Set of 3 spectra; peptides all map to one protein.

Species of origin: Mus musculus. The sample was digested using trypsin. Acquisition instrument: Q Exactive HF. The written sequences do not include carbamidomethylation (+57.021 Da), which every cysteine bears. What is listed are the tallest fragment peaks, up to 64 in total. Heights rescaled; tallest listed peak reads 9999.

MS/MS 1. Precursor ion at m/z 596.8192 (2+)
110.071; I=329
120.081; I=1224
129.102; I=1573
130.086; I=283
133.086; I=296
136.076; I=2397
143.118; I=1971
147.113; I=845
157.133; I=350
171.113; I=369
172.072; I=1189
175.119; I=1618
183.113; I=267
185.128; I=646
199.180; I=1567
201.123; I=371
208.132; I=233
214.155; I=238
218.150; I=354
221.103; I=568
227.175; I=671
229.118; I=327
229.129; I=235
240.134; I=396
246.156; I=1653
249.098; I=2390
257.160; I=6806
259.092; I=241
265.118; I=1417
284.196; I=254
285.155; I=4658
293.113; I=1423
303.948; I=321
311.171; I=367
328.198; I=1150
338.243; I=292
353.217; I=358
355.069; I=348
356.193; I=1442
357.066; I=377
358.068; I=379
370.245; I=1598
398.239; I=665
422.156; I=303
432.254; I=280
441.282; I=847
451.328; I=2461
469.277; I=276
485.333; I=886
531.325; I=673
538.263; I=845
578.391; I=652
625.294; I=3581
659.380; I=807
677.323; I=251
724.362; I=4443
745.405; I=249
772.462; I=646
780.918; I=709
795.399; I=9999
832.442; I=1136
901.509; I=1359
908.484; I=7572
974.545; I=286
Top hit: GGGIIAVSYEAR
Probability correct: 99%
Fragment assignments: 795.399 [y7] | 908.484 [y8] | 257.160 [a4] | 285.155 [b4] | 724.362 [y6] | 625.294 [y5] | 136.076 [immonium Y] | 143.118 [internal-GI-CO] | 246.156 [y2] | 175.119 [y1] | 370.245 [a5] | 199.180 [internal-II-CO] | 293.113 [internal-YE] | 265.118 [internal-YE-CO] | 172.072 [b3] | 441.282 [a6] | 538.263 [y4] | 227.175 [internal-II] | 398.239 [b5] | 185.128 [internal-IA] | 171.113 [internal-GI] | 157.133 [internal-IA-CO] | 469.277 [b6] | 284.196 [internal-GII] | 229.129 [y2-NH3]

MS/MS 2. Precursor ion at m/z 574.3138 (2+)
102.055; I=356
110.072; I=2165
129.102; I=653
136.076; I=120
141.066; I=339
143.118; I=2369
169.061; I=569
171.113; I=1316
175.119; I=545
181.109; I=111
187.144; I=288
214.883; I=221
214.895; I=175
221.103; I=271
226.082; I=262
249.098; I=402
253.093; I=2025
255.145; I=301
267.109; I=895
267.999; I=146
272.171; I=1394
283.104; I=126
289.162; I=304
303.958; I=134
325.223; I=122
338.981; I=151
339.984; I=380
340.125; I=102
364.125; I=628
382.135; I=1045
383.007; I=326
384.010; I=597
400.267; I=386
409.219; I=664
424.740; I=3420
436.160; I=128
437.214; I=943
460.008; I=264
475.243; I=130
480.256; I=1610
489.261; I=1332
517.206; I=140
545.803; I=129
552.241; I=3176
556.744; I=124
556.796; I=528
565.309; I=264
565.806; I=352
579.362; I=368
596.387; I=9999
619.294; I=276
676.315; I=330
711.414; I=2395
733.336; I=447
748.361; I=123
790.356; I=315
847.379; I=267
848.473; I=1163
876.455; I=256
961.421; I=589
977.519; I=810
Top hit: GIEHDPVKPR
Probability correct: 99%
Fragment assignments: 596.387 [y5] | 424.740 [y7²⁺] | 552.241 [b5] | 711.414 [y6] | 143.118 [a2] | 110.072 [immonium H] | 253.093 [internal-HD] | 480.256 [y8-H2O²⁺] | 272.171 [y2] | 489.261 [y8²⁺] | 171.113 [b2] | 848.473 [y7] | 382.135 [internal-EHD] | 437.214 [b4] | 267.109 [internal-EH] | 977.519 [y8] | 409.219 [a4] | 364.125 [internal-EHD-H2O] | 175.119 [y1] | 249.098 [internal-EH-H2O] | 400.267 [y3] | 579.362 [y5-NH3] | 102.055 [immonium E] | 565.806 [prec-NH3²⁺] | 255.145 [y2-NH3] | 565.309 [prec-H2O²⁺] | 876.455 [b8] | 545.803 [y9²⁺] | 748.361 [b7] | 325.223 [internal-PVK]

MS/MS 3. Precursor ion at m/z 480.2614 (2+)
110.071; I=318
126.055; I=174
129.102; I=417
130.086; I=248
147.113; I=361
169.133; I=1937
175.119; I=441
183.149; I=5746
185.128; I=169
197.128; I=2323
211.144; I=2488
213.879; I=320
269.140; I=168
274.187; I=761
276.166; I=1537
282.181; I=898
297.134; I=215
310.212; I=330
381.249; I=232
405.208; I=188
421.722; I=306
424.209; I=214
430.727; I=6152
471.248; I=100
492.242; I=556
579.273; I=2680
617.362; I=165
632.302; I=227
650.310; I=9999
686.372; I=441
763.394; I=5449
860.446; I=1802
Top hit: VPIASSETR
Probability correct: 99%
Fragment assignments: 650.310 [y6] | 430.727 [y8²⁺] | 183.149 [internal-PI-CO] | 763.394 [y7] | 579.273 [y5] | 211.144 [internal-PI] | 197.128 [b2] | 169.133 [a2] | 860.446 [y8] | 276.166 [y2] | 282.181 [internal-PIA] | 492.242 [y4] | 175.119 [y1] | 310.212 [b3] | 421.722 [y8-H2O²⁺] | 381.249 [b4] | 632.302 [y6-H2O] | 405.208 [y3] | 185.128 [internal-IA]

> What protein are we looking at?
DNA polymerase eta (Polh, Q9JJN0).

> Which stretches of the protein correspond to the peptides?
GGGIIAVSYEAR (44-55), GIEHDPVKPR (303-312), VPIASSETR (453-461).

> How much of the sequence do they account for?
Covered: 31 of 694 residues = 4%.